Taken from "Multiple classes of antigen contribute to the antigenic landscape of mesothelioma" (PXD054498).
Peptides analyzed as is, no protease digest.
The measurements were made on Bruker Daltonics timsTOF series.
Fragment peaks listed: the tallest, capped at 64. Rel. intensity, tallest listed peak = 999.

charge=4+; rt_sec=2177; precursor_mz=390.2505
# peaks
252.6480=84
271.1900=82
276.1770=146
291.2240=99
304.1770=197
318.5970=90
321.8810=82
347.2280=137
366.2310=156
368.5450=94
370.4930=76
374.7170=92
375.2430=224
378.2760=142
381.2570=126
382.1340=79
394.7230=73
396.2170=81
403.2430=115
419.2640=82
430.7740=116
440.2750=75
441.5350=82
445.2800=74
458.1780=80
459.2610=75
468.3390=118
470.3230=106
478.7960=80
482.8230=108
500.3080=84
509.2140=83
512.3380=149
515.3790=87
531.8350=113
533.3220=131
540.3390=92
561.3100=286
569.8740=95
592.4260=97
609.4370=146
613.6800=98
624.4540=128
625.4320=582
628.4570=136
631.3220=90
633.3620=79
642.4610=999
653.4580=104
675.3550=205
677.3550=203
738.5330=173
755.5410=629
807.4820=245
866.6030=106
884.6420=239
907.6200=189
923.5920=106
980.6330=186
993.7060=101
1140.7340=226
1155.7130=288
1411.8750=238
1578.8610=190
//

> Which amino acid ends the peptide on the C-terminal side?
Lysine, i.e. K.

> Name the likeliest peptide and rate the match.
RFVTGNKILRILK (firm)

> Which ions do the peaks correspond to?
642.4610,y5
755.5410,y6
378.2760,y6++
304.1770,b2
403.2430,b3
252.6480,b4++
561.3100,b5
675.3550,b6
1411.8750,b12
625.4320,y5-NH3
866.6030,y7-NH3
569.8740,y10-NH3++
276.1770,a2
375.2430,a3
533.3220,a5

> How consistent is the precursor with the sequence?
Compared with the calculated m/z (390.2542), the error amounts to -9.6 ppm.

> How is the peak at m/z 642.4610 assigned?
The ion y5 gives the peak at m/z 642.4610; it corresponds to the last 5 residues (LRILK), charge 1+.

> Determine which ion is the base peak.
Peak m/z 642.4610 -> y5: the last 5 residues (LRILK), charge 1+.